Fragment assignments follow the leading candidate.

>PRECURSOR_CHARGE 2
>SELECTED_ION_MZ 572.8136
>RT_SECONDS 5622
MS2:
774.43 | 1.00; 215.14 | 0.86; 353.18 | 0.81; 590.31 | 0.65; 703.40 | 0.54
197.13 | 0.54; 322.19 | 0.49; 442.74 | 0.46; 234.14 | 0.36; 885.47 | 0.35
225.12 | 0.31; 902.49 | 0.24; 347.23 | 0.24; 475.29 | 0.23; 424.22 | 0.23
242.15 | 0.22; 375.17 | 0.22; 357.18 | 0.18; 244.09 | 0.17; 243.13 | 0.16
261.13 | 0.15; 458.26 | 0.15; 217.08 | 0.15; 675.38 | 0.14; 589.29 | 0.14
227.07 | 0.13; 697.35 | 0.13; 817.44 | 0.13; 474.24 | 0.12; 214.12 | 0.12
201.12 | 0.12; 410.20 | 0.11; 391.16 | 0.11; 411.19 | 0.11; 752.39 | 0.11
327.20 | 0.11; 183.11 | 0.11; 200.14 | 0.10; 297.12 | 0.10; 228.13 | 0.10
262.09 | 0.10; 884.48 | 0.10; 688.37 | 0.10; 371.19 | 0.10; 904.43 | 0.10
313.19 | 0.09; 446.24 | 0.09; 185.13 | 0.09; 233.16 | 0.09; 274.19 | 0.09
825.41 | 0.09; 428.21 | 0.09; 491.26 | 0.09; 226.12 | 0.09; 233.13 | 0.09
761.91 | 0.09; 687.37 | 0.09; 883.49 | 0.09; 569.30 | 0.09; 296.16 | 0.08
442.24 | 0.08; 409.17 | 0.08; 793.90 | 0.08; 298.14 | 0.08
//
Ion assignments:
int(LS-H2O) 183.11
int(AL) 185.13
int(LS) 201.12
a2 215.14
b2-H2O 225.12
y2 234.14
int(LQ) 242.15
b2 243.13
int(DQ) 244.09
int(LQA) 313.19
y3 347.23
b3-H2O 353.18
int(LDQ) 357.18
b3 371.19
b4-H2O 424.22
int(QALD) 428.21
y8-H2O^2 442.74
y4-NH3 458.26
y4 475.29
y5 590.31
y6 703.40
y7 774.43
y8-H2O 884.48
y8-NH3 885.47
y8 902.49
Top candidate: ELQALDQLSK
Estimated confidence: 0.99
Other candidates: n/a
Error: -0.8 ppm
Bond coverage: 7 of 9
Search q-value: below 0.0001
Protein: Ribonuclease R (rnr, Q8KF23)
Order taken from the database: E1-L2, S9-K10

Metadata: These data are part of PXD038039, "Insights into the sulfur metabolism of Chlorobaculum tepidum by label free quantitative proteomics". The sample under study is from Chlorobaculum tepidum TLS. Recorded for this sample: material: whole cell lysate; time: 20 hours post incubation. Proteolysis was carried out with trypsin. Peptides were fragmented with HCD.